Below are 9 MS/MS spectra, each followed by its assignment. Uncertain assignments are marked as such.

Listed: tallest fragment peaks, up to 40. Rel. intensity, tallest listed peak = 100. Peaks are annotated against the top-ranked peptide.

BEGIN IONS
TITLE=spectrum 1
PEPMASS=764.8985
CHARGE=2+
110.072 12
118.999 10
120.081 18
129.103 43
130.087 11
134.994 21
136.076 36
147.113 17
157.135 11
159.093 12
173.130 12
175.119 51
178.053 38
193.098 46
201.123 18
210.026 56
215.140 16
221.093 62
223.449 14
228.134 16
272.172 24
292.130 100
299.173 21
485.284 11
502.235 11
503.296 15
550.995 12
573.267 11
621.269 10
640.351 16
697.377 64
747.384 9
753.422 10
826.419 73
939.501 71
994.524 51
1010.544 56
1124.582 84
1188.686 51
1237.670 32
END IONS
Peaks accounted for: 110.07 [imm H], 136.08 [imm Y], 175.12 [y1+], 193.10 [a2+], 221.09 [b2+], 228.13 [int(LN)], 292.13 [b3+], 299.17 [int(ALN)], 485.28 [y4-H2O+], 502.24 [b5-NH3+], 503.30 [y4+], 573.27 [b6-NH3+], 640.35 [y5+], 697.38 [y6+], 826.42 [y7+], 939.50 [y8+], 1010.54 [y9+], 1124.58 [y10+], 1237.67 [y11+]
Shortlist:
  GYALNALEGHSQLR | confident
Modified residues: none
Elemental formula: C66H105N21O21
Explained intensity: 63%
Backbone bonds with an ion: 10 of 13
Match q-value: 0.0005
Measured neutral mass: 1527.782 Da

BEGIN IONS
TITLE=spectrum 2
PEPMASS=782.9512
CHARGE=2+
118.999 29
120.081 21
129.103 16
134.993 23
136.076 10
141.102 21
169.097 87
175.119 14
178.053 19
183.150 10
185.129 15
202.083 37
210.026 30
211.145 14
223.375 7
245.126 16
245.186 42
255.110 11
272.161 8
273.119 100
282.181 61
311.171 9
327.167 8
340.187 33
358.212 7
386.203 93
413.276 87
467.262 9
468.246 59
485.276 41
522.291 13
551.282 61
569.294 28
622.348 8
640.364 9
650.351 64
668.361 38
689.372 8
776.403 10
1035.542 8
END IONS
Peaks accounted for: 141.10 [int(PA-CO)], 169.10 [int(PA)], 183.15 [int(PL-CO)], 185.13 [int(AL)], 202.08 [b2+], 211.15 [int(PL)], 245.13 [a3+], 245.19 [y2+], 255.11 [b3-H2O+], 272.16 [int(SAL)], 273.12 [b3+], 282.18 [int(PAL)], 340.19 [int(PLE)], 386.20 [b4+], 413.28 [y4+], 467.26 [b5-H2O+], 468.25 [b5-NH3+], 485.28 [b5+], 569.29 [int(PLEQT)], 668.36 [int(PLEQTV)], 1035.54 [b10-H2O+]
Shortlist:
  NSALVPLEQTVPALL | fairly confident
Modified residues: none
Elemental formula: C71H121N17O22
Explained intensity: 69%
Backbone bonds with an ion: 6 of 14
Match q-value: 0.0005
Measured neutral mass: 1563.888 Da

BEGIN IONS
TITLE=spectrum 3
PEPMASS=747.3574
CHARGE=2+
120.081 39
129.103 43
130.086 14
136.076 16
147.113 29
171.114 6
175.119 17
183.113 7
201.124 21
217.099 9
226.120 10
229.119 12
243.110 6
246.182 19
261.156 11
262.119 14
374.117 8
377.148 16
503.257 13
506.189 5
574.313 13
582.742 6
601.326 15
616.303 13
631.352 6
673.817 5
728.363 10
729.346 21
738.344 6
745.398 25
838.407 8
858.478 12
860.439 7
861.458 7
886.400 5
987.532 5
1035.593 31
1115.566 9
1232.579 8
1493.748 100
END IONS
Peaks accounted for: 120.08 [imm F], 129.10 [y1-H2O+], 130.09 [y1-NH3+], 147.11 [y1+], 261.16 [y2+], 262.12 [b2+], 374.12 [int(DEE)], 377.15 [b3+], 503.26 [y4+], 506.19 [b4+], 616.30 [y10++], 631.35 [y5+], 728.36 [y6-NH3+], 738.34 [prec-NH3++], 745.40 [y6+], 858.48 [y7+], 987.53 [y8+]
Shortlist:
  FNDEEINKNQNK selected as M+1 | confident
Modified residues: none
Elemental formula: C62H97N19O24
Explained intensity: 43%
Backbone bonds with an ion: 9 of 11
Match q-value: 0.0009
Measured neutral mass: 1492.700 Da (M+1 peak)

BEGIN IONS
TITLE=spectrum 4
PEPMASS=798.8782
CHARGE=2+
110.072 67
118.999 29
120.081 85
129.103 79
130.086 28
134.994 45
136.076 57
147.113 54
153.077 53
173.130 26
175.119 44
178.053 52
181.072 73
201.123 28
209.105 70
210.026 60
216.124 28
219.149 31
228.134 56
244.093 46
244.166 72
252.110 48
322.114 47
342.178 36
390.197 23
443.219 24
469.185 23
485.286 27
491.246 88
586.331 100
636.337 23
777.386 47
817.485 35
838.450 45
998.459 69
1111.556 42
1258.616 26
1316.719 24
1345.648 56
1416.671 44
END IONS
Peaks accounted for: 110.07 [imm H], 120.08 [imm F], 129.10 [y1-H2O+], 130.09 [y1-NH3+], 147.11 [y1+], 153.08 [a1+], 181.07 [b1+], 252.11 [b2+], 390.20 [y3+], 491.25 [y4+], 998.46 [y8+], 1111.56 [y9+], 1258.62 [y10+], 1345.65 [y11+], 1416.67 [y12+]
Shortlist:
  [Carbamyl]-HASFLC[Carbamidomethyl]SFITQDK | leaning
Measured neutral mass: 1595.742 Da

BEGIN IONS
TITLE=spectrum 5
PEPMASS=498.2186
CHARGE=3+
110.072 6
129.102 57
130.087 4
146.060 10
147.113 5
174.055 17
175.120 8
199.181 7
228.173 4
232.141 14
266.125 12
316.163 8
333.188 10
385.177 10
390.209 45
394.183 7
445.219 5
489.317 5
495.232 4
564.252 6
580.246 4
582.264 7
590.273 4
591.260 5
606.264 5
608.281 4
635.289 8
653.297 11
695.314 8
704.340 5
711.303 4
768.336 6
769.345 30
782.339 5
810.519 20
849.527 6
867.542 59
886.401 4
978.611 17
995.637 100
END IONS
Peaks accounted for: 175.12 [y1+], 316.16 [y3-NH3+], 333.19 [y3+], 385.18 [b3+], 390.21 [y4+], 711.30 [b7+]
Shortlist:
  QQQGDGPFDEGSAR selected as M+1 | tentative
Measured neutral mass: 1491.634 Da (M+1 peak)

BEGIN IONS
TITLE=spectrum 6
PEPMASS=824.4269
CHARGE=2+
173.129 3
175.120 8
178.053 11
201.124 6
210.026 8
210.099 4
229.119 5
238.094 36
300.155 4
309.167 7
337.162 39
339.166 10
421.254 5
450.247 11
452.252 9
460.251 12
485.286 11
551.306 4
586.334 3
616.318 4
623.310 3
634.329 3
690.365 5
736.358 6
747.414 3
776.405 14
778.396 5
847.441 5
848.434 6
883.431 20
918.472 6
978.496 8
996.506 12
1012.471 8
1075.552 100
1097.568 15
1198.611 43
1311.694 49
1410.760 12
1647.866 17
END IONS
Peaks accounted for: 175.12 [y1+], 210.10 [a2+], 238.09 [b2+], 309.17 [a3+], 337.16 [b3+], 450.25 [b4+], 460.25 [y4+], 634.33 [b6-H2O+], 736.36 [y6+], 747.41 [b7-H2O+], 883.43 [y7+], 978.50 [y8-H2O+], 996.51 [y8+], 1097.57 [y9+], 1198.61 [y10+], 1311.69 [y11+], 1410.76 [y12+]
Shortlist:
  [Carbamyl]-GHVITTIFFEPSTR | fairly confident
Modified residues: carbamylation on the N-terminus
Elemental formula: C75H114N20O22
Explained intensity: 53%
Backbone bonds with an ion: 9 of 13
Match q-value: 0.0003
Measured neutral mass: 1646.839 Da

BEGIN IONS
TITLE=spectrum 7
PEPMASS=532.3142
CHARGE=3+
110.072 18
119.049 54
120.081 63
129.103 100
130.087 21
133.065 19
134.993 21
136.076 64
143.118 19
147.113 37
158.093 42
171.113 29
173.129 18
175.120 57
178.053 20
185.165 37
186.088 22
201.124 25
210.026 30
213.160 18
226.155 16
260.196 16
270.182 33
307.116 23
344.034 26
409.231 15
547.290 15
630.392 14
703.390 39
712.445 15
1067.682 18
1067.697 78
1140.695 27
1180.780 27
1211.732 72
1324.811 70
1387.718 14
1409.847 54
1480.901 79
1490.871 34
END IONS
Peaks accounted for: 158.09 [a2+], 175.12 [y1+], 186.09 [b2+], 630.39 [y5+], 712.45 [y6-NH3+], 1067.70 [y9+], 1180.78 [y10+], 1409.85 [y12+], 1480.90 [y13+]
Shortlist:
  NANDLPKLVEGLK[Dimethyl]R | doubtful
Measured neutral mass: 1593.921 Da

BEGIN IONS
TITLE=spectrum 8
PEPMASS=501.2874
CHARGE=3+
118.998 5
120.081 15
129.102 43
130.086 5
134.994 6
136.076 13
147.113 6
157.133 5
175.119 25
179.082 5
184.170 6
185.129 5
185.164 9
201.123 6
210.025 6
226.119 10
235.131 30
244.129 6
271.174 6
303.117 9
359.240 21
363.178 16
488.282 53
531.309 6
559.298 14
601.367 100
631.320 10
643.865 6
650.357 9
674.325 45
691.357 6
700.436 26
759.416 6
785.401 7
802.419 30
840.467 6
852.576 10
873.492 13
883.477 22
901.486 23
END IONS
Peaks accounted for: no assignments
Shortlist: not identified
Measured neutral mass: 1500.840 Da

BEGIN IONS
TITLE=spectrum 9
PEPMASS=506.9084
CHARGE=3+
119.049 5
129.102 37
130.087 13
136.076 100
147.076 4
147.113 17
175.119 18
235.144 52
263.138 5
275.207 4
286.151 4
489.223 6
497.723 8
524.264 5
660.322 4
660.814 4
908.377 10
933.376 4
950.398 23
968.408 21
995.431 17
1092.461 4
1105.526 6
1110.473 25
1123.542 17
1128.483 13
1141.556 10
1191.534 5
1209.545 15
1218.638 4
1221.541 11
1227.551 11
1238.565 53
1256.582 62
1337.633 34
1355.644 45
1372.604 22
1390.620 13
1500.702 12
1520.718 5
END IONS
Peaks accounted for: 129.10 [y1-H2O+], 130.09 [y1-NH3+], 136.08 [imm Y], 147.11 [y1+], 235.14 [a2+], 263.14 [b2+], 275.21 [y2+], 1123.54 [y9-H2O+], 1141.56 [y9+], 1238.57 [y10-H2O+], 1256.58 [y10+], 1337.63 [y11-H2O+], 1355.64 [y11+], 1372.60 [b11+]
Shortlist:
  YVDEQSKNELKK plus a calcium ion in place of two protons (+37.947 Da), site not determined | tentative
Measured neutral mass: 1517.703 Da

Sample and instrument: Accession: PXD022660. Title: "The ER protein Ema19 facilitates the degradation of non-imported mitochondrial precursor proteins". Organisms in this study: Chlamydomonas reinhardtii and Saccharomyces cerevisiae. The digesting enzyme was trypsin. Instrument for these spectra: Q Exactive HF. Note that fragments of known charge are reported as if singly charged.